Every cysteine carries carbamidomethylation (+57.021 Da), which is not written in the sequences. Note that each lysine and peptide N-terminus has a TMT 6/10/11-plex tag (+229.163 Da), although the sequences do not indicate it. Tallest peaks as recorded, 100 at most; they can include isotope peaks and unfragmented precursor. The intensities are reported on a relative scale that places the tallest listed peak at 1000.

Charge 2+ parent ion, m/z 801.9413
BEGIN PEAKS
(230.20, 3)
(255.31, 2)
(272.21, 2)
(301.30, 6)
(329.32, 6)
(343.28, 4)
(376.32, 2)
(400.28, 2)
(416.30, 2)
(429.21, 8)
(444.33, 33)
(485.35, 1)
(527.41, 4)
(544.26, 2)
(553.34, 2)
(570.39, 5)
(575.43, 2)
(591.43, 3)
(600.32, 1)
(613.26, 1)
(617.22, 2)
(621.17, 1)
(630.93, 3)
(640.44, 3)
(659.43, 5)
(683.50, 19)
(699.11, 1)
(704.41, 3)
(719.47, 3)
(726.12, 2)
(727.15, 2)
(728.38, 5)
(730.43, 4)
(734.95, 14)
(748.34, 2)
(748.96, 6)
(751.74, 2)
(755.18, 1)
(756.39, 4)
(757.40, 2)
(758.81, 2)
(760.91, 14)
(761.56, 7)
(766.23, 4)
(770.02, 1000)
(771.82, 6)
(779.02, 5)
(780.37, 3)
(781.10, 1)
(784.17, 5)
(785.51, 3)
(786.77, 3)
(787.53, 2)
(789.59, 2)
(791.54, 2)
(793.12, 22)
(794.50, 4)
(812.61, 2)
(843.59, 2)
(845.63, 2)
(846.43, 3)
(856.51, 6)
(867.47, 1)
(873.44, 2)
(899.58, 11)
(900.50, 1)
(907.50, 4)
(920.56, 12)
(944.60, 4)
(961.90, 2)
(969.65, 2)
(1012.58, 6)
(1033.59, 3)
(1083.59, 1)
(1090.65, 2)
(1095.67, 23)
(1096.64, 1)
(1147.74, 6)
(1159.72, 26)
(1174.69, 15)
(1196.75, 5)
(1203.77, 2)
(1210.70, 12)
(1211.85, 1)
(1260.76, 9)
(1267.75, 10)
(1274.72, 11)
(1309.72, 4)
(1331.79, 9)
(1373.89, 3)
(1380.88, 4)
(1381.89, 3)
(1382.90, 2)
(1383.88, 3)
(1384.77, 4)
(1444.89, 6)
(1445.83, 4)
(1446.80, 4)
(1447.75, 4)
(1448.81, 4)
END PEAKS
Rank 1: VDM(ox)LSEINIAPR [90%]
PTMs: oxidation on M3
Elemental formula: C66[13C]4H120N17[15N]O22S
Calculated monoisotopic mass: 1601.8650 Da
Backbone bonds with an ion: 1 of 11
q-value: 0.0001
Assignments:
- 444.33: b2
- 793.12: parent-H2O++
- 1159.72: y10

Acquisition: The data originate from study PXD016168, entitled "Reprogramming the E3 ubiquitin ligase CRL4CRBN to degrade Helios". Origin (species): Homo sapiens. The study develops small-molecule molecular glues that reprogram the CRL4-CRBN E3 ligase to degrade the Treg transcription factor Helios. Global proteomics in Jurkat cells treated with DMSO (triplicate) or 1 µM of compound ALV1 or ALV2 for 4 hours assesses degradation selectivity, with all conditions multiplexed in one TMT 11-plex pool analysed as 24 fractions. The sample: run type: fraction series; strain: Jurkat; material: cells; health: T-cell acute lymphoblastic leukemia cell line; time: 4 hours; tmt channels: vehicle (DMSO) x3, ALV1 1 µM, ALV2 1 µM; fraction: 19. The peptides come from proteins digested with trypsin. Run on Orbitrap Fusion Lumos, fragmented with CID. Expect fragment mass errors of up to 0.5 m/z.